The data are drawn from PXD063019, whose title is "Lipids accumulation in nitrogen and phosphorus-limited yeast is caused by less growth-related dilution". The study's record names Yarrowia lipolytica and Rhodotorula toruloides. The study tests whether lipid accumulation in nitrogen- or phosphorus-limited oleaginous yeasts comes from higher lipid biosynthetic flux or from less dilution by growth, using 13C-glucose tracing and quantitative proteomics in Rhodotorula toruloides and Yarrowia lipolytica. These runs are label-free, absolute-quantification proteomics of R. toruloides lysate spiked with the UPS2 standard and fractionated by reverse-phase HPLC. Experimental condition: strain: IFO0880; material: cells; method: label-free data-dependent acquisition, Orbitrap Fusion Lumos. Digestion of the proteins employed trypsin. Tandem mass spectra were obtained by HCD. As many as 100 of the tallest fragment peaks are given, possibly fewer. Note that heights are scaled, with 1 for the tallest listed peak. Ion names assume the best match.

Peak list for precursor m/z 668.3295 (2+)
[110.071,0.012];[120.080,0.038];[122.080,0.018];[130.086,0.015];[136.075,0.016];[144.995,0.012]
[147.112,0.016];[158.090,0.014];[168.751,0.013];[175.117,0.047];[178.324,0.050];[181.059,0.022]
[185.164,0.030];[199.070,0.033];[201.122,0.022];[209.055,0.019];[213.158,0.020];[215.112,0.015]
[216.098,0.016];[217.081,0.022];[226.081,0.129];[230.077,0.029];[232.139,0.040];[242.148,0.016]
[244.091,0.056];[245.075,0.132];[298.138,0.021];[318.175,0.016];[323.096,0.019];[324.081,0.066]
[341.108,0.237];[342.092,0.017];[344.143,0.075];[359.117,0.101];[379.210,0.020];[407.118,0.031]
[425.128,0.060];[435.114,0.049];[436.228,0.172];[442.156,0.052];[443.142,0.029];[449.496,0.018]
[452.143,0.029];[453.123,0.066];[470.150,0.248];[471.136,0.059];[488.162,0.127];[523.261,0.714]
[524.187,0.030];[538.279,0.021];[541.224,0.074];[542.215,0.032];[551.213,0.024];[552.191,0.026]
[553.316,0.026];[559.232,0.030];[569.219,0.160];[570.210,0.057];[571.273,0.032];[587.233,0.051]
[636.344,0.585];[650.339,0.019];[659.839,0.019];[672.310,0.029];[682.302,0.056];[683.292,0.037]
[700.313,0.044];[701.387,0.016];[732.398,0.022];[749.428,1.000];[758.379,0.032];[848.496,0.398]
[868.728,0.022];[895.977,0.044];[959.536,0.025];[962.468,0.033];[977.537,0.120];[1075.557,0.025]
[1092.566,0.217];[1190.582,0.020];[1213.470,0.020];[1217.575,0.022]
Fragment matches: [(175.117, "y(1)"), (232.139, "y(2)"), (379.210, "y(3)"), (436.228, "y(4)"), (523.261, "y(5)"), (636.344, "y(6)"), (749.428, "y(7)"), (848.496, "y(8)"), (977.537, "y(9)"), (1092.566, "y(10)"), (244.091, "b(2)"), (359.117, "b(3)"), (488.162, "b(4)"), (587.233, "b(5)"), (700.313, "b(6)"), (158.090, "y(1)-NH3"), (215.112, "y(2)-NH3"), (732.398, "y(7)-NH3"), (959.536, "y(9)-H2O"), (538.279, "y(10)-NH3^2+"), (226.081, "b(2)-H2O"), (341.108, "b(3)-H2O"), (342.092, "b(3)-NH3"), (470.150, "b(4)-H2O"), (471.136, "b(4)-NH3"), (569.219, "b(5)-H2O"), (570.210, "b(5)-NH3"), (682.302, "b(6)-H2O"), (683.292, "b(6)-NH3"), (216.098, "a(2)"), (559.232, "a(5)"), (185.164, "int. VL-CO"), (201.122, "int. IS"), (213.158, "int. VL"), (217.081, "int. DE-CO"), (230.077, "int. ND"), (245.075, "int. DE"), (344.143, "int. DEV"), (120.080, "immonium F")]
Putative peptide: ENDEVLISGFGR
ID confidence: firm
Other candidates: none close
Monoisotopic mass: 1334.6466 Da
Intensity explained: 81%
Cleavages seen: 10 of 11
Measured neutral mass: 1334.644 Da
Termini: one end was not made by the enzyme
Residues whose order the peaks leave open: E1-N2